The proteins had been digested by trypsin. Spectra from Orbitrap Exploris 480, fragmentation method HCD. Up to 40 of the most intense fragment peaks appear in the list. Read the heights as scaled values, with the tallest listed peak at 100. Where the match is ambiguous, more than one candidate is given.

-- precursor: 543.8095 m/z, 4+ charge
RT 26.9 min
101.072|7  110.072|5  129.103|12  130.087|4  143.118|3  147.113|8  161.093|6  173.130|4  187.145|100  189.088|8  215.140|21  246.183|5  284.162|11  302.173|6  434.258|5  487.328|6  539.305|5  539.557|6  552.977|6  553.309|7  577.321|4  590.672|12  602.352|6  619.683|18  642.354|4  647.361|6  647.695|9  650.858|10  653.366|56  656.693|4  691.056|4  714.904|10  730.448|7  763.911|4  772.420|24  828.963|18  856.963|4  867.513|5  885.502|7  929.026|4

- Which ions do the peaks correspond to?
    147.113 y1 +K
  246.183 y2 +V
  487.328 y4 +IQ
  602.352 y5 +D
  730.448 y6 +K
  867.513 y7 +H
  434.258 y7 2+
  577.321 y10 2+ +NAT
  650.858 y11 2+ +F
  714.904 y12 2+ +K
  772.420 y13 2+ +D
  828.963 y14 2+ +I
  552.977 y14 3+
  885.502 y15 2+ +L
  590.672 y15 3+
  929.026 y16 2+ +S
  619.683 y16 3+
  691.056 y18 3+ +LT
  215.140 b2 +TL
  653.366 b12 2+
  129.103 y1-H2O
  130.087 y1-NH3
  763.911 y13-NH3 2+
  187.145 a2
  539.305 precursor-H2O 4+
  539.557 precursor-NH3 4+
  161.093 int. TS-CO
  189.088 int. TS
  284.162 int. LTS-H2O
  302.173 int. LTS
  101.072 imm Q
  110.072 imm H
  553.309 y14 3+ M+1

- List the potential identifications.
  TLTSLIDKFNATHKDIQVK, 0.99

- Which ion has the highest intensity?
  The peak at m/z 187.145 is the ion a2, which here means the first 2 residues (TL), charge 1+, minus CO.

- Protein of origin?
  Bacterial extracellular solute-binding protein (DEACI_1310, A0A8S0XVX2), residues 54 to 72.

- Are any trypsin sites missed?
  2, namely after K8 and K14.